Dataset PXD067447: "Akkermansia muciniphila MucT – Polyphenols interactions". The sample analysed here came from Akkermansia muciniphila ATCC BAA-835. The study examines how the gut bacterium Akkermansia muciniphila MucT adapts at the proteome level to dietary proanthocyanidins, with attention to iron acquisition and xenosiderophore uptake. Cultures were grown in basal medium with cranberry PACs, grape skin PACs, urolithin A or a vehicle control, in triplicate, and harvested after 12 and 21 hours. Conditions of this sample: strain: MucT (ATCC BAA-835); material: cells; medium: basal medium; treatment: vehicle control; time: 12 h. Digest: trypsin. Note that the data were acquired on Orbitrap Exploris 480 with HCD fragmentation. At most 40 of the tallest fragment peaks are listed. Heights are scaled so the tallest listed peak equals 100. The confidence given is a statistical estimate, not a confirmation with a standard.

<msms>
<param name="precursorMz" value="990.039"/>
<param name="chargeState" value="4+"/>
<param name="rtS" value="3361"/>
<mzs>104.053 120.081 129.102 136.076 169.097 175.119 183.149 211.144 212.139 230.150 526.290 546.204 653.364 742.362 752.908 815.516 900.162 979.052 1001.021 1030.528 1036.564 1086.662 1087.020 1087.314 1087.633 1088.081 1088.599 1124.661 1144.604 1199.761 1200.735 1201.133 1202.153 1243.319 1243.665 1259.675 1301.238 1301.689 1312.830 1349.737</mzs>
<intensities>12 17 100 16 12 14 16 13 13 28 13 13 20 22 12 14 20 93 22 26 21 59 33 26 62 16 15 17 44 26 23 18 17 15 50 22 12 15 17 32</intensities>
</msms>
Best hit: KTPGSPWKITYPLSLDTDPAMMDVLLGTLQKLTAVR (fairly confident)
Molecular formula: C179H294N44O52S2; Monoisotopic mass: 3956.1155 Da; Matched intensity: 53%; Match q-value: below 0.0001; Protein match: DUF4340 domain-containing protein (Amuc_0006, B2UL64); Residues: 231-266; Species: Akkermansia muciniphila; Observed mass: 3956.127 Da; Order taken from the database: K1-T2, P3-Y11, P12-S14, D16-T17, P19-V24, G27-L29, Q30-V35
Fragment annotation:
- 175.119: y1
- 815.516: y7
- 1086.662: y10
- 1199.761: y11
- 1312.830: y12
- 979.052: y18++
- 1036.564: y19++
- 1144.604: y21++
- 1201.133: y22++
- 1349.737: y25++
- 900.162: y25+++
- 1243.319: y34+++
- 230.150: b2
- 1259.675: b11
- 1001.021: b18++
- 212.139: b2-H2O
- 169.097: int. PA
- 183.149: int. PL-CO
- 211.144: int. PL
- 526.290: int. PLSLD
- 546.204: int. PAMMD
- 104.053: imm M
- 136.076: imm Y